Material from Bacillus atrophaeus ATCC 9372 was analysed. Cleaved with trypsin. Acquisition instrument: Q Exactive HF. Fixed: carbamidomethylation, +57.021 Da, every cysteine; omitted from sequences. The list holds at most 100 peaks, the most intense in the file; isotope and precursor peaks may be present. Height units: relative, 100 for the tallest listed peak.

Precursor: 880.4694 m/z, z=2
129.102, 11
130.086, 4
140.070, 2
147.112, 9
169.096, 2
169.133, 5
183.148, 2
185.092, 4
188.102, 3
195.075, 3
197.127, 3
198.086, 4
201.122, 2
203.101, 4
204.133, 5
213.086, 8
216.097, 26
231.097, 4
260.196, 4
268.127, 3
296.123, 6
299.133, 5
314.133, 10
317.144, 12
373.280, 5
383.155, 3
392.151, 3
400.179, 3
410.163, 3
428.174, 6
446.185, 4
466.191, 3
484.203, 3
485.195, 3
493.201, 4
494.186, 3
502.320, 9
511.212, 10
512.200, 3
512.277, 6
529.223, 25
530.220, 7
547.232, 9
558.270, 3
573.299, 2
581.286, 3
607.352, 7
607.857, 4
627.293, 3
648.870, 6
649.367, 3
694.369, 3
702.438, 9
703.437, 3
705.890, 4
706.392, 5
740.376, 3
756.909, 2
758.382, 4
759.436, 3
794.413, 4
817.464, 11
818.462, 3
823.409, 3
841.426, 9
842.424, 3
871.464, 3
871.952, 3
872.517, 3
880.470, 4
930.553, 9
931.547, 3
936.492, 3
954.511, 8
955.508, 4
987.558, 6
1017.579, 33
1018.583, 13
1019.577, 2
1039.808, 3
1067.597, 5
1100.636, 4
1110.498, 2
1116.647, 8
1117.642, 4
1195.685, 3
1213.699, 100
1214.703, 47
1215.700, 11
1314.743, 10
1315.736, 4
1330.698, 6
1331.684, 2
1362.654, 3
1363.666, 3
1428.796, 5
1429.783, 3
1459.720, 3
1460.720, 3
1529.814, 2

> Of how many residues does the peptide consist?
16 residues in total.

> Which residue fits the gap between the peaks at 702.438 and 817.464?
The gap equals 115.026 and corresponds to aspartate (D), which has a residue mass of 115.027.

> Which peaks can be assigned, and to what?
y1 +K at 147.112 | y2 +I at 260.196 | y3 +L at 373.280 | y4 +E at 502.320 | y6 +SI at 702.438 | y7 +D at 817.464 | y8 +L at 930.553 | y9 +S at 1017.579 | y10 +V at 1116.647 | y11 +P at 1213.699 | y11++ at 607.352 | y12 +T at 1314.743 | y13 +N at 1428.796 | b2 +ET at 231.097 | b4 +TN at 446.185 | b5 +T at 547.232 | y1-H2O at 129.102 | y1-NH3 at 130.086 | y11-H2O at 1195.685 | y12-H2O++ at 648.870 | y13-H2O++ at 705.890 | y13-NH3++ at 706.392 | y14-NH3++ at 756.909 | b2-H2O at 213.086 | b3-H2O at 314.133 | b4-H2O at 428.174 | b5-H2O at 529.223 | a2 at 203.101 | prec-H2O++ at 871.464 | prec-NH3++ at 871.952 | prec++ at 880.470 | PV-CO internal at 169.133 | TN-CO internal at 188.102 | PV internal at 197.127 | TN-H2O internal at 198.086 | SL internal at 201.122 | TN internal at 216.097 | TTN-H2O internal at 299.133 | TTN internal at 317.144 | y11++ isotope at 607.857 | y12-H2O++ isotope at 649.367 | y6 isotope at 703.437 | y7 isotope at 818.462 | y9 isotope at 1018.583 | y10 isotope at 1117.642 | y11 isotope at 1214.703 | y11 2nd isotope at 1215.700 | y12 isotope at 1315.736

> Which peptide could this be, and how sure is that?
ETTNTPVSLDSIELIK, very strong

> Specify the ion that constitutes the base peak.
m/z 1213.699 is labelled y11, which refers to the last 11 residues (PVSLDSIELIK), charge 1+.